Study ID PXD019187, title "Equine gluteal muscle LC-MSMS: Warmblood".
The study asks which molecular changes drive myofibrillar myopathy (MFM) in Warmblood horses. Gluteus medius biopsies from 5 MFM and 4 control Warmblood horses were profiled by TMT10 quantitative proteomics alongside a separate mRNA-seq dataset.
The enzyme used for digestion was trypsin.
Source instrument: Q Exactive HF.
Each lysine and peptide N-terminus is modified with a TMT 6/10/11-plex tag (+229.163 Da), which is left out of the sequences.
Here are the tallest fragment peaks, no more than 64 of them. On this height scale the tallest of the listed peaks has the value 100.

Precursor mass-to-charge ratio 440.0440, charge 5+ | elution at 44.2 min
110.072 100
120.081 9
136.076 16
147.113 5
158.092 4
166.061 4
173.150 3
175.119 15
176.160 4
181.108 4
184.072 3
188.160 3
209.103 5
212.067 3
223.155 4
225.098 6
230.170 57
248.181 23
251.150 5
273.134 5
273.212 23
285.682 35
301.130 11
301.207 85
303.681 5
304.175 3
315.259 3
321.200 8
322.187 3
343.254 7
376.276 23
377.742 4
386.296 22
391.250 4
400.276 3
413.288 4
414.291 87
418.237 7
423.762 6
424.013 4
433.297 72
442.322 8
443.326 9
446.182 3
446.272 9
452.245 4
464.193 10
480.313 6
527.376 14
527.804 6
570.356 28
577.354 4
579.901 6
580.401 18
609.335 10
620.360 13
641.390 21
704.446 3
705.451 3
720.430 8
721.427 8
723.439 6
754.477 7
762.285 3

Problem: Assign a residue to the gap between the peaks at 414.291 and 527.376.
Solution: It works out to 113.085, which fits leucine or isoleucine (L/I) (residue mass 113.084).

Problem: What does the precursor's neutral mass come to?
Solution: 2195.184 Da, from (m/z − 1.00728) × 5.

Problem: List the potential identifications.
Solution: ALLNNSHYYHLAHGK, probability 99%

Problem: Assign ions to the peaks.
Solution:
110.07 → Imm-H
136.08 → Imm-Y
181.11 → int AH-CO
209.10 → int AH
223.16 → int HL-CO
225.10 → int SH
230.17 → whole tag
251.15 → int HL
273.13 → int HY-CO
273.21 → a1
285.68 → y3^2
301.13 → int HY
301.21 → b1
321.20 → y4^2
322.19 → int HLA
376.28 → y1
377.74 → y5^2
386.30 → a2
414.29 → b2
433.30 → y2
446.27 → y6^2
452.25 → y9^3
464.19 → int HYY
527.38 → b3
527.80 → y7^2
570.36 → y3
609.34 → y8^2
641.39 → y4
754.48 → y5

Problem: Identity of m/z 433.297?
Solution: m/z 433.297: y2, the last 2 residues (GK), charge 1+.